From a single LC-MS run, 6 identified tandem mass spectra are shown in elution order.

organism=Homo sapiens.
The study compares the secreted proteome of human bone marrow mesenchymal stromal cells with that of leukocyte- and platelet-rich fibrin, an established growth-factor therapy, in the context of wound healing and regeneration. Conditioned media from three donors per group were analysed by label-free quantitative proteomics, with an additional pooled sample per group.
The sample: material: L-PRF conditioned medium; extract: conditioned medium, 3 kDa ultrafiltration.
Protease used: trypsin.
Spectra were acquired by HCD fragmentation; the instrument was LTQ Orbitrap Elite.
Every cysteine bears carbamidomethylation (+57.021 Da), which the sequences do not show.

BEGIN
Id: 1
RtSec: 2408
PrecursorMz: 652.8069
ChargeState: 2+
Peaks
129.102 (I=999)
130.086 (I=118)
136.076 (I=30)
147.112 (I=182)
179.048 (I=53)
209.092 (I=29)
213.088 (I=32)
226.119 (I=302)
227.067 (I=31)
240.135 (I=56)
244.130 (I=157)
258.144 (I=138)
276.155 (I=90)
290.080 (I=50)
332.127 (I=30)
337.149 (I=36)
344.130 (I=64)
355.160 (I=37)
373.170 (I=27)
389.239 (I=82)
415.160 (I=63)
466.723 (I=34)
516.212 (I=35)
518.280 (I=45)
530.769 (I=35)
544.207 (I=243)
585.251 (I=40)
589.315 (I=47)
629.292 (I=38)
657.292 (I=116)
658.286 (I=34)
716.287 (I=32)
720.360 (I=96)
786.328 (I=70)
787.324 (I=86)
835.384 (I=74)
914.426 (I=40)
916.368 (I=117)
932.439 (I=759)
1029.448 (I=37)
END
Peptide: [Acetyl]-SDKPDMAEIEK
Confidence in the match: 99%
Formula: C54H89N13O22S
Monoisotopic mass: 1303.5966 Da
Share of listed intensity explained: 83%
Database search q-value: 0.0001
Source protein: Thymosin beta-4 (TMSB4X, P62328)
Organism: Homo sapiens
Observed mass: 1303.599 Da
Fragment matches: [(129.102, "y_1-H2O+"), (130.086, "y_1-NH3+"), (147.112, "y_1+"), (213.088, "internal PD"), (227.067, "b_2-H2O+"), (244.130, "internal DK"), (258.144, "y_2-H2O+"), (276.155, "y_2+"), (332.127, "internal MAE"), (355.160, "b_3-H2O+"), (373.170, "b_3+"), (389.239, "y_3+"), (415.160, "internal PDMA"), (466.723, "y_8++"), (518.280, "y_4+"), (530.769, "y_9++"), (544.207, "internal PDMAE"), (585.251, "b_5+"), (589.315, "y_5+"), (657.292, "internal PDMAEI"), (716.287, "b_6+"), (720.360, "y_6+"), (787.324, "b_7+"), (835.384, "y_7+"), (914.426, "y_8-H2O+"), (916.368, "b_8+"), (932.439, "y_8+"), (1029.448, "b_9+")]

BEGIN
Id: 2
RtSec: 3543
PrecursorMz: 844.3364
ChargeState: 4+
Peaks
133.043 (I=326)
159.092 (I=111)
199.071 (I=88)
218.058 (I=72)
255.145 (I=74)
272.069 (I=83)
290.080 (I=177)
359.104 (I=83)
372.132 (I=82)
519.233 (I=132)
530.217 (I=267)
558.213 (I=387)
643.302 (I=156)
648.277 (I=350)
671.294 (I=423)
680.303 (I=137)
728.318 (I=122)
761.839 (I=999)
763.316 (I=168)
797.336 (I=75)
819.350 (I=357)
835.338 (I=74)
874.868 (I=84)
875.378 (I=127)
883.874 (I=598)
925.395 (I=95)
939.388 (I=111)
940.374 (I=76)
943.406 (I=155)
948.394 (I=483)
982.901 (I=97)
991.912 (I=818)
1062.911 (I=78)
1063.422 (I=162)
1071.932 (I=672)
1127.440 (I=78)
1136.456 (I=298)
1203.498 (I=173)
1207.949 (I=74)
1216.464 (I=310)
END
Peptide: CGPGWLGSQCECSEEDYRPSQQDECSPR
Confidence in the match: 99%
Formula: C134H200N42O53S4
Monoisotopic mass: 3373.3129 Da
Share of listed intensity explained: 93%
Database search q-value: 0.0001
Source protein: Integrin beta-3 (ITGB3, P05106)
Organism: Homo sapiens
Observed mass: 3373.316 Da
Fragment matches: [(133.043, "a_1+"), (159.092, "imm(W)"), (218.058, "b_2+"), (255.145, "y_2-NH3+"), (272.069, "internal CE-H2O"), (290.080, "internal CE"), (372.132, "b_4+"), (519.233, "y_4+"), (530.217, "a_5+"), (558.213, "b_5+"), (643.302, "a_6+"), (648.277, "y_5+"), (671.294, "b_6+"), (680.303, "y_11++"), (728.318, "b_7+"), (761.839, "y_12++"), (797.336, "b_8-H2O+"), (819.350, "y_13++"), (874.868, "y_14-H2O++"), (883.874, "y_14++"), (925.395, "b_9-H2O+"), (939.388, "y_15-H2O++"), (943.406, "b_9+"), (948.394, "y_15++"), (982.901, "y_16-H2O++"), (991.912, "y_16++"), (1062.911, "y_17-H2O++"), (1063.422, "y_17-NH3++"), (1071.932, "y_17++"), (1127.440, "y_18-H2O++"), (1136.456, "y_18++"), (1203.498, "y_10+"), (1207.949, "y_19-NH3++"), (1216.464, "y_19++")]

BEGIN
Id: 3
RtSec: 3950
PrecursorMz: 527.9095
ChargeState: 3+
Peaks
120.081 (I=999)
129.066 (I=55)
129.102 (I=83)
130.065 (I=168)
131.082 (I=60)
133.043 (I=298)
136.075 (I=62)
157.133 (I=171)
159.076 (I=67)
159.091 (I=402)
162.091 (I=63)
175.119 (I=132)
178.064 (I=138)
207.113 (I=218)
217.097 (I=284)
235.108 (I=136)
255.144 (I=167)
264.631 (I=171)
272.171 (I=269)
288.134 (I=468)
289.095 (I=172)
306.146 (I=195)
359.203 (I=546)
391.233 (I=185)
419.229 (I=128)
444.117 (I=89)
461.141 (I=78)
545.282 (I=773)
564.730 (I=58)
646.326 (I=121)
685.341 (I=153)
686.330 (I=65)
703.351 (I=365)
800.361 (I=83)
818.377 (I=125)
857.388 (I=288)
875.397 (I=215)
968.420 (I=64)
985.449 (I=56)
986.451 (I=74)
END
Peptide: FSAICQGDGTWSPR
Confidence in the match: 99%
Formula: C68H100N20O22S
Monoisotopic mass: 1580.7042 Da
Share of listed intensity explained: 88%
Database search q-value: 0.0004
Source protein: C4b-binding protein alpha chain (C4BPA, P04003)
Organism: Homo sapiens
Observed mass: 1580.707 Da
Fragment matches: [(120.081, "imm(F)"), (131.082, "internal SA-CO"), (133.043, "imm(C(cam))"), (159.076, "internal SA"), (159.091, "imm(W)"), (175.119, "y_1+"), (207.113, "a_2+"), (217.097, "b_2-H2O+"), (235.108, "b_2+"), (255.144, "y_2-NH3+"), (264.631, "y_4-NH3++"), (272.171, "y_2+"), (288.134, "b_3-H2O+"), (289.095, "internal CQ"), (306.146, "b_3+"), (359.203, "y_3+"), (391.233, "a_4+"), (419.229, "b_4+"), (461.141, "internal CQGD"), (545.282, "y_4+"), (646.326, "y_5+"), (685.341, "y_6-H2O+"), (686.330, "y_6-NH3+"), (703.351, "y_6+"), (800.361, "y_7-H2O+"), (818.377, "y_7+"), (857.388, "y_8-H2O+"), (875.397, "y_8+"), (985.449, "y_9-H2O+")]

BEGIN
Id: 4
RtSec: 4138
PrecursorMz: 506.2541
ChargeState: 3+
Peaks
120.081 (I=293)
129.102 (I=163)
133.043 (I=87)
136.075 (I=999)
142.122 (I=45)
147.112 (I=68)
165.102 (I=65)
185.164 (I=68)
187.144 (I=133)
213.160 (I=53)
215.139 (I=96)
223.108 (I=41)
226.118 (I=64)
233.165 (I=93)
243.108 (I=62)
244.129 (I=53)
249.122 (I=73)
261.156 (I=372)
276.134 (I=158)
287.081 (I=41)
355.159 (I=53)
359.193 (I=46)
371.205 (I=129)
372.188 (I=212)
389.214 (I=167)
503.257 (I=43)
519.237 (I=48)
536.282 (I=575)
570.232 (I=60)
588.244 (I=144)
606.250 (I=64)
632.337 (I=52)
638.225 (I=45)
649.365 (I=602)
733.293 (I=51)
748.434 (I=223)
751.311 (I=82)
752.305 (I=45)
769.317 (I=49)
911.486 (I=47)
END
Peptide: LTGSCSYVLFQNK
Confidence in the match: 99%
Formula: C67H105N17O21S
Monoisotopic mass: 1515.7392 Da
Share of listed intensity explained: 87%
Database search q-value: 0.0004
Source protein: von Willebrand factor (VWF, P04275)
Organism: Homo sapiens
Observed mass: 1515.740 Da
Fragment matches: [(120.081, "imm(F)"), (129.102, "y_1-H2O+"), (133.043, "imm(C(cam))"), (136.075, "imm(Y)"), (147.112, "y_1+"), (185.164, "internal VL-CO"), (187.144, "a_2+"), (213.160, "internal VL"), (215.139, "b_2+"), (243.108, "internal QN"), (244.129, "y_2-NH3+"), (261.156, "y_2+"), (276.134, "internal FQ"), (359.193, "b_4+"), (371.205, "y_3-H2O+"), (372.188, "y_3-NH3+"), (389.214, "y_3+"), (503.257, "internal LFQN"), (536.282, "y_4+"), (588.244, "b_6-H2O+"), (606.250, "b_6+"), (632.337, "y_5-NH3+"), (649.365, "y_5+"), (748.434, "y_6+"), (751.311, "b_7-H2O+"), (769.317, "b_7+"), (911.486, "y_7+")]

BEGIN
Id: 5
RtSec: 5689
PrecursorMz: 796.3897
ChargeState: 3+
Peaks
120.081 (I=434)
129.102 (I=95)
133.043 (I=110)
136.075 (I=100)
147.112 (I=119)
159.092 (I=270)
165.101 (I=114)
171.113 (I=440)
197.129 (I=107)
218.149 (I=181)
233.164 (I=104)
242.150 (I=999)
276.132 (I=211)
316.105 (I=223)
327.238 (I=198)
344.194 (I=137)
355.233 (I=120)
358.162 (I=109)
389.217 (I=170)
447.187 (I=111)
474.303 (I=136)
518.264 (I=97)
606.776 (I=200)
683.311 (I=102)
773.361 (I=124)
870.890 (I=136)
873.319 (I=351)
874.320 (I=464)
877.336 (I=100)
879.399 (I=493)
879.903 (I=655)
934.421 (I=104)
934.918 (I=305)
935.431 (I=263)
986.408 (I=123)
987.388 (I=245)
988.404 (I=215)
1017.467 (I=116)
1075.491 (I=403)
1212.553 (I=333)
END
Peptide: LGALFQPDSFVHGNSGAGNNWAK
Confidence in the match: 90%
Formula: C107H155N31O32
Monoisotopic mass: 2386.1454 Da
Share of listed intensity explained: 70%
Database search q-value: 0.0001
Source protein: Tubulin beta-1 chain (TUBB1, Q9H4B7)
Organism: Homo sapiens
Observed mass: 2386.147 Da
Fragment matches: [(120.081, "imm(F)"), (129.102, "y_1-H2O+"), (147.112, "y_1+"), (159.092, "imm(W)"), (171.113, "b_2+"), (218.149, "y_2+"), (242.150, "b_3+"), (276.132, "internal FQ"), (327.238, "a_4+"), (355.233, "b_4+"), (389.217, "internal LFQ"), (447.187, "internal PDSF"), (518.264, "y_4+"), (606.776, "y_12++"), (683.311, "internal PDSFVH"), (773.361, "y_15++"), (870.890, "y_17-NH3++"), (879.399, "y_17++"), (879.903, "y_17++ 13C"), (934.421, "y_18-H2O++"), (934.918, "y_18-NH3++"), (935.431, "b_19++"), (1075.491, "y_11+"), (1212.553, "y_12+")]

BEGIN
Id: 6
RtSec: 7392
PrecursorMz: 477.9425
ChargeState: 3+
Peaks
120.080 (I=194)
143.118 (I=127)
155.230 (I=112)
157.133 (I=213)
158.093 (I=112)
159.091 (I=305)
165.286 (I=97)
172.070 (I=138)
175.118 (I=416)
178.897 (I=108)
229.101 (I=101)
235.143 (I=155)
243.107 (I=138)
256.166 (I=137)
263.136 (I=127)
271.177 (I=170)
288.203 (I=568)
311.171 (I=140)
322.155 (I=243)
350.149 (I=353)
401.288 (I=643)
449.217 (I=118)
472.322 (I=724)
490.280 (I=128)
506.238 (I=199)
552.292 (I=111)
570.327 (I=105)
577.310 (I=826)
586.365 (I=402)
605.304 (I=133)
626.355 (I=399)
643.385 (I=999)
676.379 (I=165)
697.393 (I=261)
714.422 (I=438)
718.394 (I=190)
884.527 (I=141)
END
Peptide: WYVVGLAGNAILR
Confidence in the match: 99%
Formula: C68H106N18O16
Monoisotopic mass: 1430.8034 Da
Share of listed intensity explained: 82%
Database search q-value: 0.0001
Source protein: Neutrophil gelatinase-associated lipocalin (LCN2, P80188)
Organism: Homo sapiens
Observed mass: 1430.806 Da
Fragment matches: [(158.093, "y_1-NH3+"), (159.091, "imm(W)"), (172.070, "internal GN"), (175.118, "y_1+"), (235.143, "internal YV-CO"), (243.107, "internal AGN"), (256.166, "internal VVG"), (263.136, "internal YV"), (271.177, "y_2-NH3+"), (288.203, "y_2+"), (322.155, "a_2+"), (350.149, "b_2+"), (401.288, "y_3+"), (449.217, "b_3+"), (472.322, "y_4+"), (577.310, "a_5+"), (586.365, "y_5+"), (605.304, "b_5+"), (626.355, "y_6-NH3+"), (643.385, "y_6+"), (697.393, "y_7-NH3+"), (714.422, "y_7+"), (718.394, "b_6+"), (884.527, "y_9+")]